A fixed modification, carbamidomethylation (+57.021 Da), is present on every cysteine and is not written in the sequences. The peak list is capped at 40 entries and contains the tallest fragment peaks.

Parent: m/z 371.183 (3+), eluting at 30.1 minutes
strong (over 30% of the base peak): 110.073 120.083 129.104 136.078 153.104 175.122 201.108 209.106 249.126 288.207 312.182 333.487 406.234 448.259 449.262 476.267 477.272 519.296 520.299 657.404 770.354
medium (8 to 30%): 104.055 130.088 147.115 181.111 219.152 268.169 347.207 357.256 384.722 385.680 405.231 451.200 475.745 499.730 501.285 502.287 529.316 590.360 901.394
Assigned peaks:
* 175.12 = y1 +R
* 770.35 = y6
* 385.68 = y6++
* 901.39 = y7 +M
* 451.20 = y7++
* 499.73 = y8++ +P
* 333.49 = y8+++
* 104.06 = imm M
* 110.07 = imm H
Possible sequences: {"IPMN[Deamidated]DEHVR": "fairly confident, 90%"}
Formula: C46H74N14O16S
Calculated monoisotopic mass: 1110.5128 Da
Explained intensity: 21%
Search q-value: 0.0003
Order taken from the database: N4-V8

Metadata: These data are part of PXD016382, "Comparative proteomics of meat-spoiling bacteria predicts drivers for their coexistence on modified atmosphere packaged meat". Experimental condition: material: bacterial cells; medium: meat simulation medium; time: exponential growth phase. The enzyme used for digestion was trypsin. Run on Q Exactive HF-X, fragmented with HCD.